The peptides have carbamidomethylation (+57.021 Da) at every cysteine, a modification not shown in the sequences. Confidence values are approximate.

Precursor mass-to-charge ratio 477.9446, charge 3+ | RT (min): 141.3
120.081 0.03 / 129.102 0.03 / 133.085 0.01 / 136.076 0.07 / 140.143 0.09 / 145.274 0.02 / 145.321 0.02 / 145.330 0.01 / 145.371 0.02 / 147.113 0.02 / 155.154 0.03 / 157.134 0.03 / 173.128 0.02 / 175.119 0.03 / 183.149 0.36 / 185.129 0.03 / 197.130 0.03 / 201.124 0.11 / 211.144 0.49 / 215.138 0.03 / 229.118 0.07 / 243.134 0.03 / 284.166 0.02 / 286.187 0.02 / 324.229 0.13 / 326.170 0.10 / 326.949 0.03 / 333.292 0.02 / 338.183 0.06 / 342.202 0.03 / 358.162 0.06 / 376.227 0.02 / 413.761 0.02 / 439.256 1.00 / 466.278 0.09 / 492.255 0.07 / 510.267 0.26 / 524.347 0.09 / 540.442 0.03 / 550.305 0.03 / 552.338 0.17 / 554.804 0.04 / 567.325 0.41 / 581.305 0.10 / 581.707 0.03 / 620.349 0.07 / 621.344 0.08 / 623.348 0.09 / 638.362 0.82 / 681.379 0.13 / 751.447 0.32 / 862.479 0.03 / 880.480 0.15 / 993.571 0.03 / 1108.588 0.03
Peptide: [+26.0157]-LALDIEIATYRK
Match confidence: 90%
Alternatives: none found
Mods: an acetaldehyde adduct on the N-terminus; Calculated monoisotopic mass: 1430.8133 Da; Precursor mass error: -0.9 ppm; Explained intensity: 81%; Precursor neutral mass: 1430.812 Da; Order not fixed by the main ion series: L1-A2, Y10-R11
Assignments:
129.102 → y1-H2O
136.076 → immonium Y
147.113 → y1
157.134 → internal AL-CO
183.149 → a2
185.129 → internal AL
201.124 → internal LD-CO
211.144 → b2
215.138 → internal IE-CO
229.118 → internal LD
243.134 → internal IE
284.166 → y4 2+
286.187 → y2-NH3
324.229 → b3
342.202 → internal LDI
358.162 → internal DIE
376.227 → y6 2+
439.256 → b4
466.278 → y3
492.255 → internal ATYR
524.347 → a5
552.338 → b5
554.804 → y9 2+
567.325 → y4
620.349 → y5-H2O
638.362 → y5
681.379 → b6
751.447 → y6
862.479 → y7-H2O
880.480 → y7
993.571 → y8
1108.588 → y9

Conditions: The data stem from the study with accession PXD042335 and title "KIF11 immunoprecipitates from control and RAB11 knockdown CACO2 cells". Source organism: Homo sapiens. The sample was digested using trypsin. Recorded with HCD fragmentation (instrument: Q Exactive HF).